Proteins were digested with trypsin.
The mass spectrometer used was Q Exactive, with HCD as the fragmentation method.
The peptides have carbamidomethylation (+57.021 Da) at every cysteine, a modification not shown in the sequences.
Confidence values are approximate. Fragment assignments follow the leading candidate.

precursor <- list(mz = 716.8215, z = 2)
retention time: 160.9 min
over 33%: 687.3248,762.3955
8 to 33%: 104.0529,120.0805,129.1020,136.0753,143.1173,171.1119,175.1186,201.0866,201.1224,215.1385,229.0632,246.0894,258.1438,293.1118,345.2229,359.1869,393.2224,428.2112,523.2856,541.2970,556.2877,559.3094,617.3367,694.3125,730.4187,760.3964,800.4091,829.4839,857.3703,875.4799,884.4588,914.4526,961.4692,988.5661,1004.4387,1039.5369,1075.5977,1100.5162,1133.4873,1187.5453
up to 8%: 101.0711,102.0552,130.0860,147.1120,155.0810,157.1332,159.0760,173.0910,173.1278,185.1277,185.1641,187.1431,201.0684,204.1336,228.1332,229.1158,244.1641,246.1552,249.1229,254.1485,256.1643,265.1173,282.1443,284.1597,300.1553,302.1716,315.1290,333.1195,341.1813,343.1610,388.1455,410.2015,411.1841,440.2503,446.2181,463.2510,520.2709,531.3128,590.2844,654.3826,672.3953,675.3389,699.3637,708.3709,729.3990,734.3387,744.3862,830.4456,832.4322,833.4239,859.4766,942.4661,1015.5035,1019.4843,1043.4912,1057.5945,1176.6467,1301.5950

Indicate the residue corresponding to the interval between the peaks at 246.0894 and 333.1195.
The interval measures 87.0301 and matches serine (S), residue mass 87.0320.

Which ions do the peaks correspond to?
y1 (175.1186) | y2 (246.1552) | y3 (393.2224) | y4 (556.2877) | y5 (687.3248) | y6 (800.4091) | y7 (914.4526) | y8 (1043.4912) | y9 (1100.5162) | y10 (1187.5453) | y11 (1301.5950) | b2 (246.0894) | b3 (333.1195) | b2-NH3 (229.0632) | internal-NSGE (388.1455) | E immonium (102.0552) | M immonium (104.0529) | F immonium (120.0805) | Y immonium (136.0753)

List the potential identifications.
MNSGENIMYFAR
ID confidence: 0.99

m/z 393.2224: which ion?
m/z 393.2224: y3, the last 3 residues (FAR), charge 1+.